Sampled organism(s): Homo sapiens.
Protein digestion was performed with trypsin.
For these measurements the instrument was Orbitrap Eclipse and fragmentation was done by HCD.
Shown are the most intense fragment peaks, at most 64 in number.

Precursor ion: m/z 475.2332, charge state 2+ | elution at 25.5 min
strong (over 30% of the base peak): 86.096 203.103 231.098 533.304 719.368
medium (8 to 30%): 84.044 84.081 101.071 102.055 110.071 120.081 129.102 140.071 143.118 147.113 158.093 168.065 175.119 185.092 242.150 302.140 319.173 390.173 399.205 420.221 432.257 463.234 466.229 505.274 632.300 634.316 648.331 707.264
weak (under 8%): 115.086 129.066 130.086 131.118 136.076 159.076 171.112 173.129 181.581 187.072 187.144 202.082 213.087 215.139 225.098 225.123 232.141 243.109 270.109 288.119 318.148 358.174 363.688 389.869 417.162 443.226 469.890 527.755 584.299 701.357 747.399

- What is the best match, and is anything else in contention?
  TEADTISGR (very strong, 99%)

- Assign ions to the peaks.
  imm(E-H2O)	84.044
imm(L/I)	86.096
imm(E)	102.055
y1-NH3	158.093
int(AD-CO)	159.076
y1	175.119
int(AD)	187.072
int(TI-CO)	187.144
a2	203.103
b2-H2O	213.087
int(TI)	215.139
b2	231.098
y2	232.141
int(ADT-H2O)	270.109
int(ADT)	288.119
y3	319.173
b4	417.162
y4	432.257
prec-H2O^2+	466.229
y5	533.304
y6	648.331
y7-H2O	701.357
y7	719.368

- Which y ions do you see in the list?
  y1, y2, y3, y4, y5, y6 and y7.

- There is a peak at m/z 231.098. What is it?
  m/z 231.098 represents b2, namely the first 2 residues (TE), charge 1+.

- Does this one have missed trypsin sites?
  No missed sites.